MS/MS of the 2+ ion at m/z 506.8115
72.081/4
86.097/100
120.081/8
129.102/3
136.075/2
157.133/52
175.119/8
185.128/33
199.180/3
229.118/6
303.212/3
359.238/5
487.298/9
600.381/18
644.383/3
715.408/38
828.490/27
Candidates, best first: {"ALIDLQALR": 0.99}
Intensity explained: 92%; Observed mass: 1011.608 Da; Stretches of unproven order: A1-L2, A7-L8
Peaks accounted for: 86.097: Imm-L/I, 157.133: a(2)+, 175.119: y(1)+, 185.128: b(2)+, 229.118: internal ID, 359.238: y(3)+, 487.298: y(4)+, 600.381: y(5)+, 715.408: y(6)+, 828.490: y(7)+

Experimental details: Species: Pseudomonas putida KT2440. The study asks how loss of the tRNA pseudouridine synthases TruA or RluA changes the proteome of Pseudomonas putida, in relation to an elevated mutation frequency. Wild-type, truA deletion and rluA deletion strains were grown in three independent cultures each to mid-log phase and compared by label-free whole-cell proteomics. Digestion: trypsin. MS used: LTQ Orbitrap XL.